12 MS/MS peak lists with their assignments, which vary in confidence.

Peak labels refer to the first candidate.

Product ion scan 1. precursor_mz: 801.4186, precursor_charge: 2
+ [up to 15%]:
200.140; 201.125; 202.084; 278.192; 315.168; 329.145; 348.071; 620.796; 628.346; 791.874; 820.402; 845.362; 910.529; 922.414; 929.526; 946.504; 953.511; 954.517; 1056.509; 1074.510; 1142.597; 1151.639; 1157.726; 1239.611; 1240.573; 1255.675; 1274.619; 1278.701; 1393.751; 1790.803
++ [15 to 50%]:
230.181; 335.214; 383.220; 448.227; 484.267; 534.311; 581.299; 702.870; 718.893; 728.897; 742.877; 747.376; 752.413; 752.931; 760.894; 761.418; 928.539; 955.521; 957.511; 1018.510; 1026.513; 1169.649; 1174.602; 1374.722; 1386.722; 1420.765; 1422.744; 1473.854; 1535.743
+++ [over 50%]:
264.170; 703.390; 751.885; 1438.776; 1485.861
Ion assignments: b4-H2O at 329.145; y3 at 335.214; y11++ at 628.346; y9-H3PO4 at 928.539; y9 at 1026.513; y11-H3PO4 at 1157.726; b12-H3PO4 at 1169.649; y11 at 1255.675
Best hit: SGTTPK[Label:2H(4)]PVINST[Phospho]PGR[Label:13C(6)] - very low, 35% / SGTTPK[Label:2H(4)]PVINS[Phospho]TPGR[Label:13C(6)] - very low, 5% / another sequence or form - low, 60%
The peaks do not settle the modification site.

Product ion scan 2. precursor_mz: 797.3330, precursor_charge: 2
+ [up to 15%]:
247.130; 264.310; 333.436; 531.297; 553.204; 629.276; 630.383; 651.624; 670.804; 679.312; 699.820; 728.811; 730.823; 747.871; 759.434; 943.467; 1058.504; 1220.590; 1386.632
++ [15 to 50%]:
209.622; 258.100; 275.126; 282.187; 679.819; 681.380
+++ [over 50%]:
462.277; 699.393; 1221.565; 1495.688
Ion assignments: a2 at 247.130; b2 at 275.126; y2 at 282.187; y5 at 630.383; y11-H3PO4++ at 679.819; y11++ at 728.811; y6 at 759.434; y8-H3PO4 at 943.467; y9-H3PO4 at 1058.504; y10-H3PO4 at 1221.565
Best hit: HHYDS[Phospho]DEK[Label:2H(4)]SETR[Label:13C(6)] - high, 90%
Backbone bonds with an ion: 5 of 11

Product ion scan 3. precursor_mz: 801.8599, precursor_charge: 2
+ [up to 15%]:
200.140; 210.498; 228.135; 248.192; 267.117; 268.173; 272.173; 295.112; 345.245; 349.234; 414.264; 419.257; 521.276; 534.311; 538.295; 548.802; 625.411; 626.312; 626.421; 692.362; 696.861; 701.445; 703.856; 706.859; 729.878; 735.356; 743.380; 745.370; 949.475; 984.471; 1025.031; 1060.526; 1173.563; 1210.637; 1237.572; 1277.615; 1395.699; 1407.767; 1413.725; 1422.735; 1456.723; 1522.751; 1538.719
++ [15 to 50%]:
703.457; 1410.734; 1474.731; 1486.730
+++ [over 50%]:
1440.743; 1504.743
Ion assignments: a2 at 267.117; y2 at 268.173; b2 at 295.112; y5-H3PO4 at 521.276; y11-H3PO4++ at 548.802; b10 at 984.471; y13-H3PO4 at 1210.637; b13-H3PO4 at 1237.572
Best hit: M[Oxidation]FGGPGTASR[Label:13C(6)]PSS[Phospho]SR[Label:13C(6)] - low, 50% / M[Oxidation]FGGPGTASR[Label:13C(6)]PS[Phospho]SSR[Label:13C(6)] - very low, 30% / another sequence or form - very low, 20%
The peaks do not settle the modification site.

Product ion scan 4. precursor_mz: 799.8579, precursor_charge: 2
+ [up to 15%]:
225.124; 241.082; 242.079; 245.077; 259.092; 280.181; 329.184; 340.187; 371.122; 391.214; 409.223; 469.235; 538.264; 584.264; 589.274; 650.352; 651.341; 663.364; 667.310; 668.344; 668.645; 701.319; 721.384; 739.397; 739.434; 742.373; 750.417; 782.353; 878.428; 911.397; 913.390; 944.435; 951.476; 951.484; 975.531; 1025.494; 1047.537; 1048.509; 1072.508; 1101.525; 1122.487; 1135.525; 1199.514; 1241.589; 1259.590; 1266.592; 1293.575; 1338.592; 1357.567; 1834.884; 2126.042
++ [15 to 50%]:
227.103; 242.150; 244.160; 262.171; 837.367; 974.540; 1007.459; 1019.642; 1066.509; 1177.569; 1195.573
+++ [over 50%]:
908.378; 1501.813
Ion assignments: b2-NH3 at 225.124; b2 at 242.150; b3 at 329.184; y7-H3PO4 at 739.397; y7 at 837.367; y11-H3PO4 at 1101.525; y11 at 1199.514; y13-H3PO4 at 1259.590; y13-CH4SO at 1293.575; y13 at 1357.567
Best hit: LQSAGSAM[Oxidation]PTSS[Phospho]SFK[Label:2H(4)] - very low, 25% / LQSAGSAM[Oxidation]PTS[Phospho]SSFK[Label:2H(4)] - very low, 20% / LQSAGSAM[Oxidation]PTSSS[Phospho]FK[Label:2H(4)] - very low, 20% / LQSAGSAM[Oxidation]PT[Phospho]SSSFK[Label:2H(4)] - very low, 10% / another sequence or form - very low, 25%
The peaks do not settle the modification site.

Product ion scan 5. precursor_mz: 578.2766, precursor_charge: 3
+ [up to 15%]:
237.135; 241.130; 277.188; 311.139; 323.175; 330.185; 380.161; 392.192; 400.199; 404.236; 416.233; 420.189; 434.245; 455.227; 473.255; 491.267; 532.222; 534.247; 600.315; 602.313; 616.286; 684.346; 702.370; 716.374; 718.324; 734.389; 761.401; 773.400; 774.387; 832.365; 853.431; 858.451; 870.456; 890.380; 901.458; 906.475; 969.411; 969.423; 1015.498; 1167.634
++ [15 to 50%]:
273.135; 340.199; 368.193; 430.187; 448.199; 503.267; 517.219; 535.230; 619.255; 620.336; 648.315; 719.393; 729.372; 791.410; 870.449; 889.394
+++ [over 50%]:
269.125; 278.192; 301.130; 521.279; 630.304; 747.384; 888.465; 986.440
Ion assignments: int. PGN at 269.125; a2 at 273.135; y2 at 278.192; b2 at 301.130; int. YF at 311.139; int. VPGN at 368.193; b3-H2O at 430.187; y4-H3PO4 at 434.245; b3 at 448.199; int. PGNVS at 455.227; b4-H2O at 517.219; y5-H3PO4 at 521.279; y4 at 532.222; b4 at 535.230; y5 at 619.255; b5-H2O at 630.304; b5 at 648.315; y6 at 718.324; a6 at 719.393; b6-H2O at 729.372; y7-H3PO4 at 734.389; b6 at 747.384; y8-H3PO4 at 791.410; y7 at 832.365; y9-H3PO4 at 888.465; y8 at 889.394; b8 at 901.458; y9-NH3 at 969.411; y9 at 986.440; b9 at 1015.498
Best hit: HYFSIVPGNVSSS[Phospho]PR[Label:13C(6)] - moderate, 80% / HYFSIVPGNVSS[Phospho]SPR[Label:13C(6)] - very low, 15%
The peaks do not settle the modification site.

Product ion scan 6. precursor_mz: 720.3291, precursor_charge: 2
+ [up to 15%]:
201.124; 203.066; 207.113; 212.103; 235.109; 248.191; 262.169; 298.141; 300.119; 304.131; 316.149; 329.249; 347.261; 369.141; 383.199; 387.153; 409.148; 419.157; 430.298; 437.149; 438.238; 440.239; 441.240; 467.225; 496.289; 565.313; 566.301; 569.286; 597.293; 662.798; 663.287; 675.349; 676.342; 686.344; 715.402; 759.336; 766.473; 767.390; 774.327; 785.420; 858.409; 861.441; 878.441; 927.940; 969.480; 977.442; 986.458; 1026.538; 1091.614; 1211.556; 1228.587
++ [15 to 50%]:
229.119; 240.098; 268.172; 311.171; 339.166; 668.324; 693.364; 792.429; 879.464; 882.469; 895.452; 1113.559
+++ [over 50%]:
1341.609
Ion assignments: a2 at 201.124; b2 at 229.119; y2 at 268.172; b3-H2O at 298.141; b3 at 316.149; y3 at 383.199; int. QS[Phospho]L at 409.148; y8-H3PO4++ at 440.239; y4 at 496.289; y5-H3PO4 at 565.313; y5 at 663.287; y6-H3PO4 at 693.364; y6-NH3 at 774.327; y7-H3PO4 at 792.429; y8-H3PO4 at 879.464; y8 at 977.442; y9-H3PO4 at 1026.538; y10-H3PO4 at 1113.559; y10 at 1211.556; y11-H3PO4 at 1228.587
Best hit: IDSFSVQS[Phospho]LDSR[Label:13C(6)] - very high, 99%
Backbone bonds with an ion: 7 of 11

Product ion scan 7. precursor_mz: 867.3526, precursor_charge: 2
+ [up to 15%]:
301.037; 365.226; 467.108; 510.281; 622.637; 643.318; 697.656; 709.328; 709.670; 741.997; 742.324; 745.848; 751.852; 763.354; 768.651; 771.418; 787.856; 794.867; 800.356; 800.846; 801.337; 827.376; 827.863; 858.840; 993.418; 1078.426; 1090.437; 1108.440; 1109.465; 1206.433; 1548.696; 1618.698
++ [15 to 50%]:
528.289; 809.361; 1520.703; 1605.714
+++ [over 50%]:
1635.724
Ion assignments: y3 at 365.226; y4-H2O at 510.281; y4 at 528.289; y5 at 643.318; y13-H2O++ at 800.846; y13-NH3++ at 801.337; precursor-NH3++ at 858.840; b9-H3PO4 at 993.418; b10-H3PO4 at 1108.440; b10 at 1206.433; y13-H3PO4 at 1520.703; y13 at 1618.698
Best hit: DYGHSSS[Phospho]R[Label:13C(6)]DDYPSR[Label:13C(6)] - very low, 30% / DYGHS[Phospho]SSR[Label:13C(6)]DDYPSR[Label:13C(6)] - very low, 25% / DYGHSS[Phospho]SR[Label:13C(6)]DDYPSR[Label:13C(6)] - very low, 20% / another sequence or form - very low, 25%
The peaks do not settle the modification site.

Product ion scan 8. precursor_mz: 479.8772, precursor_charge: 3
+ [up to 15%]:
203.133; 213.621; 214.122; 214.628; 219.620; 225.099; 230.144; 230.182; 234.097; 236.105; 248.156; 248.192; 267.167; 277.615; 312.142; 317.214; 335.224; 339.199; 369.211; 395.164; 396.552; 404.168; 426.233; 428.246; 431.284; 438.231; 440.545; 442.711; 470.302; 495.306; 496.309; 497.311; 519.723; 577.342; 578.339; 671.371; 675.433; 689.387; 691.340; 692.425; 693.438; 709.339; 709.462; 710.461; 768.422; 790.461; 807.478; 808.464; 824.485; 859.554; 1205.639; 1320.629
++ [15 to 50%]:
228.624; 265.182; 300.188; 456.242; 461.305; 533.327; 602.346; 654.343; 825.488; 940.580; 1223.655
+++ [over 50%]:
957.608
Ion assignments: b4-H3PO4++ at 228.624; y2-H2O at 230.182; b3++ at 234.097; y2 at 248.192; y5++ at 267.167; b4++ at 277.615; b2 at 300.188; y3-H2O at 317.214; y3 at 335.224; b3-H3PO4 at 369.211; b7-H3PO4++ at 404.168; y8++ at 442.711; b4-H3PO4 at 456.242; y5 at 533.327; y6-H3PO4 at 602.346; y7-H3PO4 at 689.387
Best hit: R[Label:13C(6)]HS[Phospho]SPSS[Phospho]PTSPK[Label:2H(4)] - low, 55% / R[Label:13C(6)]HSS[Phospho]PSS[Phospho]PTSPK[Label:2H(4)] - very low, 35%
The peaks do not settle the modification site.

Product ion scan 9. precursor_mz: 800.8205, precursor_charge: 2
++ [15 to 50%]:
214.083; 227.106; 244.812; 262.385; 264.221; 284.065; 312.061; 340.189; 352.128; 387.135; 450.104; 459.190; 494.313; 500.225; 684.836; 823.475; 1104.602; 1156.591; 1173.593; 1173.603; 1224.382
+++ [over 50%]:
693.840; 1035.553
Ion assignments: b3-H3PO4 at 214.083; y2 at 264.221; a3 at 284.065; b3 at 312.061; y4 at 494.313; y7 at 823.475; y9 at 1035.553
Best hit: SGS[Phospho]SS[Phospho]PDSEITELK[Label:2H(4)] - very low, 35% / S[Phospho]GSSS[Phospho]PDSEITELK[Label:2H(4)] - very low, 35% / SGS[Phospho]S[Phospho]SPDSEITELK[Label:2H(4)] - very low, 5% / S[Phospho]GSS[Phospho]SPDSEITELK[Label:2H(4)] - very low, 5% / another sequence or form - very low, 20%
The peaks do not settle the modification site.

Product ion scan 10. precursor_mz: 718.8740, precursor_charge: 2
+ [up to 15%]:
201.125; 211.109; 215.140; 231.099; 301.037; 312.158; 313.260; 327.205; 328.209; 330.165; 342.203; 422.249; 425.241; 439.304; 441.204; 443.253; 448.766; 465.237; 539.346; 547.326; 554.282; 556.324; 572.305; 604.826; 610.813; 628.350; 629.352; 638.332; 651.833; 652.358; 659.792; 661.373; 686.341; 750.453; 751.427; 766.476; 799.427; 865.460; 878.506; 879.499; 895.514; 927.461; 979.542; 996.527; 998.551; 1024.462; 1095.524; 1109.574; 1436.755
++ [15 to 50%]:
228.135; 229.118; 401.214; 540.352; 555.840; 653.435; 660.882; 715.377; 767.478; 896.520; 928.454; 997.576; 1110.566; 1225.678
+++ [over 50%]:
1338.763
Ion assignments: a2 at 201.125; b2-H2O at 211.109; int. LT at 215.140; int. NL at 228.135; b2 at 229.118; int. TE at 231.099; int. DLT-H2O at 312.158; y2 at 313.260; int. DLT at 330.165; b3 at 342.203; b4-H2O at 425.241; y4-H3PO4 at 439.304; b4 at 443.253; y8-H3PO4++ at 448.766; y5-H3PO4 at 540.352; b5-H2O at 554.282; y10-H3PO4++ at 555.840; b5 at 572.305; y10++ at 604.826; y5 at 638.332; y6-H3PO4 at 653.435; b6 at 686.341; y6 at 751.427; y7-H3PO4 at 767.478; b7 at 799.427; y7 at 865.460; y8-H3PO4 at 896.520; y9-H3PO4 at 997.576; y11-H3PO4 at 1225.678; precursor at 1436.755
Best hit: LDLTENLTGS[Phospho]K[Label:2H(4)]R[Label:13C(6)] - high, 95%
Backbone bonds with an ion: 7 of 11

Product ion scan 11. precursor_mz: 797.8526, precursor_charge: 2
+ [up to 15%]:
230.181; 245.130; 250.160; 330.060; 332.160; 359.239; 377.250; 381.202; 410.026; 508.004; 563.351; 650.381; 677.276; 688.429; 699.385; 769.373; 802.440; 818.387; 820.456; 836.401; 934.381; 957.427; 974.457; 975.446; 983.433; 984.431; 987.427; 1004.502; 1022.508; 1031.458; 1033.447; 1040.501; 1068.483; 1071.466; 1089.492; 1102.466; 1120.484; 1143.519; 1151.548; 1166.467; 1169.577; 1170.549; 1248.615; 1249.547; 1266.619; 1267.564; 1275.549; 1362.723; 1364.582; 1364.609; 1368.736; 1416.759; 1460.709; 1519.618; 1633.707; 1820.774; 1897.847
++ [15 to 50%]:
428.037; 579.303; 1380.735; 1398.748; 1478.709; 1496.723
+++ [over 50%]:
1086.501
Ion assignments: b2 at 230.181; y2-H3PO4 at 250.160; b3-H2O at 359.239; b3 at 377.250; y3-H3PO4 at 381.202; b5 at 563.351; y5-H3PO4 at 579.303; b6 at 650.381; y5 at 677.276; b8-H3PO4 at 820.456; y8-H3PO4 at 934.381; y9-H3PO4 at 1033.447; y10-H3PO4 at 1120.484; y12-H3PO4 at 1364.609
Best hit: K[Label:2H(4)]PFSVSST[Phospho]PTMS[Phospho]R[Label:13C(6)] - moderate, 70% / K[Label:2H(4)]PFSVSS[Phospho]TPTMS[Phospho]R[Label:13C(6)] - very low, 20%
The peaks do not settle the modification site.

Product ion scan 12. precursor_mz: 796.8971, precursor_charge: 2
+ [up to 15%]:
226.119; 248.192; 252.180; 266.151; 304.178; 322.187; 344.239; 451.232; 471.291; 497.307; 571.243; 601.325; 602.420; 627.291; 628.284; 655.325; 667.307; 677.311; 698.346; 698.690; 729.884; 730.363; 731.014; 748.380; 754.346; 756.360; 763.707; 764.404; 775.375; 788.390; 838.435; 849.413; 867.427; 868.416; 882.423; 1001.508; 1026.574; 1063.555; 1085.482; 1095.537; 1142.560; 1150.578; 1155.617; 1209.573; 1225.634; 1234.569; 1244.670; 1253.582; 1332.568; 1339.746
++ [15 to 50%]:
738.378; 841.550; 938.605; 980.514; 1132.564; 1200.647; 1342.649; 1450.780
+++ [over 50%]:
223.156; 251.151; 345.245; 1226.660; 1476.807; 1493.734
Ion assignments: a2 at 223.156; y2 at 248.192; b2 at 251.151; b3-H2O at 304.178; b3 at 322.187; y3 at 345.245; b4 at 451.232; b6 at 667.307; b7 at 754.346; precursor-NH3++ at 788.390; b8-H2O at 849.413; b8 at 867.427; b9 at 980.514; b10-H2O at 1063.555; y10 at 1142.560; b11-H3PO4 at 1150.578; y12-H3PO4 at 1244.670; y12 at 1342.649
Best hit: HLAESESLLTS[Phospho]PPK[Label:2H(4)] - moderate, 75% / HLAESESLLT[Phospho]SPPK[Label:2H(4)] - very low, 25%
The peaks do not settle the modification site.

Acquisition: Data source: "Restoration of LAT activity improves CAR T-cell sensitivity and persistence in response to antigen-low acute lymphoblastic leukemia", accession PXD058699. Material from Homo sapiens was analysed. The peptides come from proteins digested with trypsin. The data come from Q Exactive HF-X. Fragment m/z values are singly charged equivalents where a charge could be assigned, and as recorded otherwise.